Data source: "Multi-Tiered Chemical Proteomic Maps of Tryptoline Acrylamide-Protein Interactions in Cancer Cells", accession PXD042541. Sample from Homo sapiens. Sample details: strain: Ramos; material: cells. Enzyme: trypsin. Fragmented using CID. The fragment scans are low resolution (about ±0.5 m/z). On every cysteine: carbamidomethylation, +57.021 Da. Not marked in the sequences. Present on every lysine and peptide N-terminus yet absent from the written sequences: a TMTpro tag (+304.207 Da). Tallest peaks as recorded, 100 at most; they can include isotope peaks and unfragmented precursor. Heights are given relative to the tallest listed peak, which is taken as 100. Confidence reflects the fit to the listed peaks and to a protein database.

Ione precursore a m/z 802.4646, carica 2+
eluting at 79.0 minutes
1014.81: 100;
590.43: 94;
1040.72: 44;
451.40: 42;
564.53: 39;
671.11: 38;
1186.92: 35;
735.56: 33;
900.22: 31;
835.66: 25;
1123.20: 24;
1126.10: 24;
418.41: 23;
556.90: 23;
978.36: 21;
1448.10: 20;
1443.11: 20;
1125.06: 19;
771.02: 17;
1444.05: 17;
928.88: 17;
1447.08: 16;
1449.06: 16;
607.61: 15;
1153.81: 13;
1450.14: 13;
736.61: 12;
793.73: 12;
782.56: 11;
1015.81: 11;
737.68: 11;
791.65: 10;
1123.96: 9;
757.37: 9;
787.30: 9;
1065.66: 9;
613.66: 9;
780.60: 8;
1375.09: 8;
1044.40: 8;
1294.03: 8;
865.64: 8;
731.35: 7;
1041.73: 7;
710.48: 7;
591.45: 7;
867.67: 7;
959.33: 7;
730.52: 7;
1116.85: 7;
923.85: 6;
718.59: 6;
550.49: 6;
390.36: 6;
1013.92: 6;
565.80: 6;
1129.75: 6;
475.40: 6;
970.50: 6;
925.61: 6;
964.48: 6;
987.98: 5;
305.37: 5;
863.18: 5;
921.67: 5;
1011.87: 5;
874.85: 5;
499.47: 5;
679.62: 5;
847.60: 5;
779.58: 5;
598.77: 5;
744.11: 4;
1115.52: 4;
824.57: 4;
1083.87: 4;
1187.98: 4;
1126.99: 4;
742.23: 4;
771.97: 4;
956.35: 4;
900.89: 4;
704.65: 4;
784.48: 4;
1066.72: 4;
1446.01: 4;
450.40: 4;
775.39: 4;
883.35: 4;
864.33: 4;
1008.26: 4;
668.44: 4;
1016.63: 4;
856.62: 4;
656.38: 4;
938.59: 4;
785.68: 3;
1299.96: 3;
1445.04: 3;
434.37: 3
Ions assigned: {"390.36": "a1", "418.41": "b1", "451.40": "y1", "475.40": "b2", "564.53": "y2", "590.43": "b3", "591.45": "b3 isotope", "679.62": "y3", "780.60": "y4", "793.73": "precursor-H2O++", "824.57": "b5", "867.67": "y5", "925.61": "b6", "1014.81": "y6", "1015.81": "y6 isotope", "1040.72": "b7", "1041.73": "b7 isotope", "1129.75": "y7", "1153.81": "b8", "1186.92": "y8", "1187.98": "y8 isotope"}
Proposed peptide: IGN(deam)FSTDIK
Conf.: 99%
Could also be: none in contention
Modifications: deamidation on N3 | Theoretical neutral mass: 1602.9114 Da | Precursor error: +2.0 ppm | Share of listed intensity explained: 39% | Backbone bonds with an ion: 8 of 8 | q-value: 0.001 | From protein: Plastin-2 (LCP1, P13796) | Position in protein: 286-294 | Observed mass: 1602.915 Da